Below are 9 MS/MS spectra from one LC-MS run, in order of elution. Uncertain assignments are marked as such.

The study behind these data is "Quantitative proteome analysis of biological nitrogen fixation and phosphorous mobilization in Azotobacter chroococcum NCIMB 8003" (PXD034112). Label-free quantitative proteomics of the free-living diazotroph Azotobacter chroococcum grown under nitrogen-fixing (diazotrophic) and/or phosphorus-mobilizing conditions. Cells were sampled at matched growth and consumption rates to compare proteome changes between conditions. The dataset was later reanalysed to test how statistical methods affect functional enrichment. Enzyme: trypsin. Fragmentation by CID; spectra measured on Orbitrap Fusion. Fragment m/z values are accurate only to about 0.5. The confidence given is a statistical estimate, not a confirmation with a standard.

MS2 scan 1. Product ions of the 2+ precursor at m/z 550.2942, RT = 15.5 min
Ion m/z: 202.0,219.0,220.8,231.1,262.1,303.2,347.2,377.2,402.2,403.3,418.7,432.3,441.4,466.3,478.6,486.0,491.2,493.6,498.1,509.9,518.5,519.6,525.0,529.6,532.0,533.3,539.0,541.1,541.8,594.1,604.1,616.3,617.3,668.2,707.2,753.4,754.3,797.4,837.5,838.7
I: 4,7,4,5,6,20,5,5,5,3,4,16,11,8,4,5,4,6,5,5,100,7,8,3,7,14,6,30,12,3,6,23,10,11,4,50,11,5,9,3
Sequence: AM[Oxidation]KHAIEAGR - 0.75 or other - 0.25
Marked peaks: 219.0 [b2] | 303.2 [y3] | 347.2 [b3] | 377.2 [y7++] | 432.3 [y4] | 441.4 [y8++] | 466.3 [b4-H2O] | 541.1 [precursor-H2O++] | 616.3 [y6] | 617.3 [y6 isotope] | 668.2 [b6] | 753.4 [y7] | 754.3 [y7 isotope] | 797.4 [b7]

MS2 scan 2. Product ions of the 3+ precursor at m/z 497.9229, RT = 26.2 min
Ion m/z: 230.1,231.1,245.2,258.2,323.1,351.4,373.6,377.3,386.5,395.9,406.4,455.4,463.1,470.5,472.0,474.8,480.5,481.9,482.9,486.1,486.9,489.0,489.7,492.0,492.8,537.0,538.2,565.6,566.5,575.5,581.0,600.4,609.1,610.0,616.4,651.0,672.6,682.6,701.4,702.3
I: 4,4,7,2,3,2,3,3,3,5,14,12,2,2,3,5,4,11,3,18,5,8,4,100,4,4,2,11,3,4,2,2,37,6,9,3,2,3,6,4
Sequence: QFSGYYKEASRR - 0.99
Marked peaks: 406.4 [y10+++] | 455.4 [y7++ or y11+++] | 492.0 [precursor-H2O+++] | 537.0 [y8++] | 565.6 [y9++] | 609.1 [y10++]

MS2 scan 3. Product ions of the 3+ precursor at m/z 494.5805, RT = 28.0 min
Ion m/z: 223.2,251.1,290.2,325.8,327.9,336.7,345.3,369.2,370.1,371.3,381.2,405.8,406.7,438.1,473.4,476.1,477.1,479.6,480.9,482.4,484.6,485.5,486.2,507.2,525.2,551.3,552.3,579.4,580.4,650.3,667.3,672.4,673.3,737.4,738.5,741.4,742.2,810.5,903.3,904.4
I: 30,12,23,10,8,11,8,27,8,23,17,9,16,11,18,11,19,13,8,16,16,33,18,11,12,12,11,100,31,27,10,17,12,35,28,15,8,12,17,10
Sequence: HAGGTTFC[Carbamidomethyl]APIGHR - 0.90
Marked peaks: 290.2 [y5++] | 325.8 [y6++] | 327.9 [b7-H2O++] | 336.7 [b7++] | 369.2 [y3] | 370.1 [y3 isotope] | 405.8 [y7++] | 479.6 [y8++] | 482.4 [y4] | 507.2 [b6-H2O] | 525.2 [b6] | 579.4 [y5] | 650.3 [y6] | 672.4 [b7] | 810.5 [y7] | 903.3 [b9] | 904.4 [b9 isotope]

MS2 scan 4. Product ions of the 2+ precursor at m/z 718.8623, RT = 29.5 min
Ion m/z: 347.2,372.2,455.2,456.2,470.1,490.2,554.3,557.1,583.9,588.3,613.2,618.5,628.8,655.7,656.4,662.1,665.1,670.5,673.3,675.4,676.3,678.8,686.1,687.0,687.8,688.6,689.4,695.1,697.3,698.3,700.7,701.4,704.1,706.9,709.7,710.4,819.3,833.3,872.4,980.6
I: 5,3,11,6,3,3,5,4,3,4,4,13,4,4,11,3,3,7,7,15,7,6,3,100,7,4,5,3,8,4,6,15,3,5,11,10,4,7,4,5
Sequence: unassigned

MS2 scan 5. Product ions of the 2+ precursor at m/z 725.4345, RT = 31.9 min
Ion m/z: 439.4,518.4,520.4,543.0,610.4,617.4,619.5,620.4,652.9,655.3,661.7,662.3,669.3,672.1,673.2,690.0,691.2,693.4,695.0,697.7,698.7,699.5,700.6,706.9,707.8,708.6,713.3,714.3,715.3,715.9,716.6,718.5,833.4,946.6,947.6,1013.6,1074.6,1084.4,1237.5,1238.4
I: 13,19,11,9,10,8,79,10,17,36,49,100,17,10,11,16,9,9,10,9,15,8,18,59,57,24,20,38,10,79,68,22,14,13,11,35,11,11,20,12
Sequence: IVYGALDTVKSRK - 0.99
Marked peaks: 518.4 [y4] | 617.4 [y5] | 619.5 [y11++] | 716.6 [precursor-H2O++] | 718.5 [y6] | 833.4 [b8 or y7] | 946.6 [y8] | 1074.6 [y10]

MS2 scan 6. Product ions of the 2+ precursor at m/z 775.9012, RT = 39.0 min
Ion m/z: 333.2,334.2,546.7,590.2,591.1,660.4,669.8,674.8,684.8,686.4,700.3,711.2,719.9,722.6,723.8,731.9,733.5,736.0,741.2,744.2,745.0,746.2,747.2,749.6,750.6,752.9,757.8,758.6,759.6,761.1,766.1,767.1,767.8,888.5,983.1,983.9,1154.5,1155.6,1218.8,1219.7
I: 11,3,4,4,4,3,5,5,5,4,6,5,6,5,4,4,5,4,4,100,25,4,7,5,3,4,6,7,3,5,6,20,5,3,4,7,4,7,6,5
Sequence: [Acetyl]-MRFIKGDNVDTGR - 0.25 or other - 0.75
Marked peaks: 333.2 [y3] | 590.2 [b4] | 700.3 [b5-H2O] | 767.1 [precursor-H2O++]

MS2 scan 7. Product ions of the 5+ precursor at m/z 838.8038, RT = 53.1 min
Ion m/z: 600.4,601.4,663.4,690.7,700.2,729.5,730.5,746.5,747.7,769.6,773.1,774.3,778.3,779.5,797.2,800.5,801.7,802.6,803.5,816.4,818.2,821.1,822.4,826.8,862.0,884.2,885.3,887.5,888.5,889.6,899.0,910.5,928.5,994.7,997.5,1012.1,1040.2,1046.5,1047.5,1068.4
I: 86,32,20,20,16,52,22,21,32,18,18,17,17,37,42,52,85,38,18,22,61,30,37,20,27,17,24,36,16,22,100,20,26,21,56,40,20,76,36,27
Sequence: RYQLEQLDPHGEPFNPEHHQAMAMEESTSAEPGSVLK - 0.90
Marked peaks: 600.4 [y6] | 601.4 [y6 isotope] | 729.5 [y7] | 730.5 [y7 isotope] | 800.5 [y8] | 887.5 [y9] | 888.5 [y9 isotope] | 1046.5 [b8] | 1047.5 [b8 isotope] | 1068.4 [b27+++]

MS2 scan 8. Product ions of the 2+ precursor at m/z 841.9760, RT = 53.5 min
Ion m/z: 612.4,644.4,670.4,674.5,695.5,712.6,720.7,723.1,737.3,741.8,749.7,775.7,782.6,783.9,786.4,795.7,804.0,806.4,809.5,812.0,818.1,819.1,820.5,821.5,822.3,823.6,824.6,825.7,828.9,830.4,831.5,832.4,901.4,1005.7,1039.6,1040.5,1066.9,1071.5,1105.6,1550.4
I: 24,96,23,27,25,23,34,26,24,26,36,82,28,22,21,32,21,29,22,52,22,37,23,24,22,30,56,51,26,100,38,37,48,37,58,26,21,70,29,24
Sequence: IKQEIGIAWPGSEVR - 0.85 or other - 0.15
Marked peaks: 612.4 [b5] | 644.4 [y6] | 712.6 [y13-H2O++] | 830.4 [y7] | 831.5 [y7 isotope] | 901.4 [y8] | 1039.6 [b9] | 1040.5 [b9 isotope] | 1071.5 [y10]

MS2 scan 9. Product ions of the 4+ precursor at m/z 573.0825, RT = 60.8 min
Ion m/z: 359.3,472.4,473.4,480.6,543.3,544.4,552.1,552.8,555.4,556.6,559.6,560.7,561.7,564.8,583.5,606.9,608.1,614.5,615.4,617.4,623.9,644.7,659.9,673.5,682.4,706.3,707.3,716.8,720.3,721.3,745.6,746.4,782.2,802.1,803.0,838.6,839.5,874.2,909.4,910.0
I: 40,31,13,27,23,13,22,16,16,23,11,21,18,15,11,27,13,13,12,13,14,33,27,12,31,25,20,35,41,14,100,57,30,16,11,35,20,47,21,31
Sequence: AAGLAGKLESEQAHGAALAALLAR - 0.90
Marked peaks: 359.3 [y3] | 472.4 [y4] | 473.4 [y4 isotope] | 543.3 [y5] | 606.9 [b20+++] | 614.5 [y6] | 644.7 [b21+++] | 659.9 [y20+++] | 673.5 [b14-H2O++] | 682.4 [b8 or b14++] | 716.8 [y22+++] | 782.2 [b17++] | 838.6 [b18++] | 874.2 [b19++]